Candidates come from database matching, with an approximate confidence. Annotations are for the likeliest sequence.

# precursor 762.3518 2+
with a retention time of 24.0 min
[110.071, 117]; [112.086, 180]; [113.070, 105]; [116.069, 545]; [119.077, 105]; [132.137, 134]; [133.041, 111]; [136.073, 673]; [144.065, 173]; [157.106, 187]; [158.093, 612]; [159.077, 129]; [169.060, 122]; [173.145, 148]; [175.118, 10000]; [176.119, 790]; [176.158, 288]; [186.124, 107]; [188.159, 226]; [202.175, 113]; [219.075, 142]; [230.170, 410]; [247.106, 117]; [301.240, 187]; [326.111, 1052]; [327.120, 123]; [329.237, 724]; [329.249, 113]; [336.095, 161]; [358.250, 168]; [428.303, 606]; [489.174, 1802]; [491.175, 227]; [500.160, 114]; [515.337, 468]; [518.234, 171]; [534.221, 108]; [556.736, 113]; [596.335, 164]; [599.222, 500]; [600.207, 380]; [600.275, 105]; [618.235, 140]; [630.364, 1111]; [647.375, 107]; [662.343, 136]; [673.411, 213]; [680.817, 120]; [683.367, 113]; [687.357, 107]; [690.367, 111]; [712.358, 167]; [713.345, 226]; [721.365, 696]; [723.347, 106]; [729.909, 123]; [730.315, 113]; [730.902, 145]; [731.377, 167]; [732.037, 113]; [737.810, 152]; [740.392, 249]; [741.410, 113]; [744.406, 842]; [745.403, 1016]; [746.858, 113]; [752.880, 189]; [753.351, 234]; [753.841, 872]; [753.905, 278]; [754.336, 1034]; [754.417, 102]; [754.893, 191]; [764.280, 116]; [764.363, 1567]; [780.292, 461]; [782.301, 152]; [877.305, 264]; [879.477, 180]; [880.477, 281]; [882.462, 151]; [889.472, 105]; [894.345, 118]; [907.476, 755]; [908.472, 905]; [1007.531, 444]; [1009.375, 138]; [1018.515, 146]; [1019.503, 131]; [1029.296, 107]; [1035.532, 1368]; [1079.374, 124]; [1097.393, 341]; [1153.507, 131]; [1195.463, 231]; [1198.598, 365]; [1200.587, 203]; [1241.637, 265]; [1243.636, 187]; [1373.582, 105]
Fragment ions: 112.086: imm. R-NH3, 136.073: imm. Y, 157.106: y(1)-H2O, 158.093: y(1)-NH3, 175.118: y(1), 176.119: y(1) M+1, 230.170: whole tag, 301.240: a(1), 326.111: y(2), 329.237: b(1), 428.303: b(2), 489.174: y(3), 515.337: b(3), 599.222: y(4)-H2O, 600.207: y(4)-NH3, 630.364: b(4), 744.406: b(5), 753.351: p-H2O++, 753.841: p-NH3++, 754.336: p-NH3++ M+1, 780.292: y(5), 877.305: y(6)-NH3, 879.477: a(6), 889.472: b(6)-H2O, 894.345: y(6), 907.476: b(6), 1007.531: a(7), 1009.375: y(7), 1018.515: b(7)-NH3, 1035.532: b(7), 1079.374: y(8)-NH3, 1195.463: y(9), 1198.598: b(8)
Shortlist: {"(tmt)-VVSDNYQYC(triox)R": 0.90}
Mods: a TMT 6/10/11-plex tag on the N-terminus and trioxidation on C9
Molecular formula: C61[13C]4H99N16[15N]O23S
Precursor mass error: -2.3 ppm
Protein match: Nucleolar protein 56 (HaLaN_01415, A0A699YIN9)
Neutral mass: 1522.689 Da
Order not fixed by the main ion series: none

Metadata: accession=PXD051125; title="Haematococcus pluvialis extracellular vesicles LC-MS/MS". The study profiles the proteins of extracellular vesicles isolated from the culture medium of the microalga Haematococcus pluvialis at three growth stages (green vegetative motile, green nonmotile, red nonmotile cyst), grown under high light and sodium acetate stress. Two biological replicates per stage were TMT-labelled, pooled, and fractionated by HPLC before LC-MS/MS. EVs isolated from culture medium; proteins extracted with an exosome protein kit, reduced with DTT, alkylated with iodoacetamide, trypsin digested, C18 desalted, TMT labelled, HPLC fractionated, LC-MS/MS, MaxQuant. Recorded for this sample: organism: Haematococcus pluvialis; material: extracellular vesicles from culture medium; treatment: high light (350 µmol/m2/s) and sodium acetate (45 mM) stress; extract: exosome protein extraction kit, tryptic peptides; method: TMT labelling, HPLC fractionation, LC-MS/MS. The peptides come from proteins digested with trypsin.